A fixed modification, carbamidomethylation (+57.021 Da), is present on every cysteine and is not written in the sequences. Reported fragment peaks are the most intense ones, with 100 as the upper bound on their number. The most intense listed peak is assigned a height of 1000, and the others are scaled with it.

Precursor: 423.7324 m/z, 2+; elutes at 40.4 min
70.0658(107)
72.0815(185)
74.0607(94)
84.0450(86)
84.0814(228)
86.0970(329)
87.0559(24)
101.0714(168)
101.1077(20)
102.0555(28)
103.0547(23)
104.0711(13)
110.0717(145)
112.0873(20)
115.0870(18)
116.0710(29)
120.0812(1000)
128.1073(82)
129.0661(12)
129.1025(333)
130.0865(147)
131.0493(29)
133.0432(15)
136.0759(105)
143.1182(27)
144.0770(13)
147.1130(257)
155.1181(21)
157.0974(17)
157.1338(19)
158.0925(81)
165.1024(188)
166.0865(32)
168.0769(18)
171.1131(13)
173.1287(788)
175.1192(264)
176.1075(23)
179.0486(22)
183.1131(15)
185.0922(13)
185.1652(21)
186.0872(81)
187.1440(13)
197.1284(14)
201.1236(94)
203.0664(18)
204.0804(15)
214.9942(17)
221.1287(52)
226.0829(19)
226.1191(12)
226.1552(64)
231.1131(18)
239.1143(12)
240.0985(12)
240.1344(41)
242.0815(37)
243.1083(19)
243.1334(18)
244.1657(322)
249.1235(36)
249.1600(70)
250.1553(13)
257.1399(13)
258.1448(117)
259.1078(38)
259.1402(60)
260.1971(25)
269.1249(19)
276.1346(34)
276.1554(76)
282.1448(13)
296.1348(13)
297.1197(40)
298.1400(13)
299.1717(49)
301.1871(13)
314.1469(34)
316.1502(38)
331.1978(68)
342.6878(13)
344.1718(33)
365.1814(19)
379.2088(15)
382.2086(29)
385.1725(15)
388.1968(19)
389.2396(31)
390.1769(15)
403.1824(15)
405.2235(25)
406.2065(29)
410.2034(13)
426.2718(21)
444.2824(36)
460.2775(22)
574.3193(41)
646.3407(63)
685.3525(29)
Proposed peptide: TVSDVTPK (prob. 0.95)
Modified residues: none; Formula: C36H63N9O14; Bond coverage: 4 of 7; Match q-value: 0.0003; Taxon: Staphylococcus aureus; Neutral mass: 845.450 Da
Labelled peaks:
* 70.0658 = Imm-P
* 72.0815 = Imm-V
* 74.0607 = a1
* 84.0814 = Imm-K-17
* 101.1077 = Imm-K
* 129.1025 = y1-18
* 130.0865 = y1-17
* 147.1130 = y1
* 173.1287 = a2
* 183.1131 = b2-18
* 201.1236 = b2
* 226.1552 = y2-18
* 244.1657 = y2
* 298.1400 = internal DVT-18
* 316.1502 = internal DVT
* 385.1725 = b4-18
* 403.1824 = b4
* 426.2718 = y4-18
* 444.2824 = y4
* 646.3407 = y6

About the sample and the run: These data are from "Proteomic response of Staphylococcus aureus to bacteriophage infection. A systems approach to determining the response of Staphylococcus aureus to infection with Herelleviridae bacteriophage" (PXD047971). Sampled organism(s): Staphylococcus aureus. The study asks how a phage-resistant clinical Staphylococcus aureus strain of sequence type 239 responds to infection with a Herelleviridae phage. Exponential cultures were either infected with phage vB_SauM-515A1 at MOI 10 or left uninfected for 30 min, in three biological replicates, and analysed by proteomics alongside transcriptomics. Proteins were cut into peptides with trypsin. The instrument used was Q Exactive HF.